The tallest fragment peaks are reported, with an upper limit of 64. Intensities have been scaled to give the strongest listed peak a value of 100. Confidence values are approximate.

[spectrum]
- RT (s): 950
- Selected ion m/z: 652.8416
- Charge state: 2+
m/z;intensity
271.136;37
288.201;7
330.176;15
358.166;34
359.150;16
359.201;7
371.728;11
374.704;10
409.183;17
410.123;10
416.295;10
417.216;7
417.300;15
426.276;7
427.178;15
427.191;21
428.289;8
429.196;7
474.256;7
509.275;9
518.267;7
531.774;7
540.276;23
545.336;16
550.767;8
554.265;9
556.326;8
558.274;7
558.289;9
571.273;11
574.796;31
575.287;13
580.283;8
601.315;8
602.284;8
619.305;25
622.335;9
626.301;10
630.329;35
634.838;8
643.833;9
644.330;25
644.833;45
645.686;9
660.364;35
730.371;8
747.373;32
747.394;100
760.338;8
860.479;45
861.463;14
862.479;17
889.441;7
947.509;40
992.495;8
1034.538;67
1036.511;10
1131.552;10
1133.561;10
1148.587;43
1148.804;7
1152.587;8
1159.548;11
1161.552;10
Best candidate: (+57.02)-VNSSLSDELRK
Assignment confidence: 85%
Alternative assignments: nothing close
Formula: C53H93N17O21 | Theoretical neutral mass: 1303.6732 Da | Precursor mass error: -3.5 ppm | Matched intensity: 54% | Cleavages seen: 8 of 10 | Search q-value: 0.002 | Protein: ARF GTPase-activating protein GIT1 (Git1, Q9Z272) | Measured neutral mass: 1303.669 Da | Order not shown by the fragments: L9-K11
Assigned peaks: 271.136: b2; 330.176: a3; 358.166: b3; 416.295: y3; 427.191: b4-H2O; 474.256: y8++; 540.276: b5-H2O; 545.336: y4; 558.289: b5; 571.273: b10-NH3++; 574.796: y10++; 643.833: precursor-H2O++; 644.330: precursor-NH3++; 660.364: y5; 730.371: y6-NH3; 747.394: y6; 760.338: b7; 860.479: y7; 947.509: y8; 1034.538: y9; 1131.552: y10-NH3; 1148.587: y10

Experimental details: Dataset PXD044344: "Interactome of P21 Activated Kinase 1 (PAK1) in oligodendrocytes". The material is from Rattus norvegicus. RIPA lysates of primary rat oligodendrocytes (4 days in vitro); anti-PAK1 immunoprecipitation on protein A/G magnetic beads; short SDS-PAGE, in-gel trypsin digestion, C18 StageTips; nanoElute C18 (Aurora 25 cm) on timsTOF Pro, DDA-PASEF. Digestion of the proteins employed trypsin. The mass spectrometer was timsTOF Pro.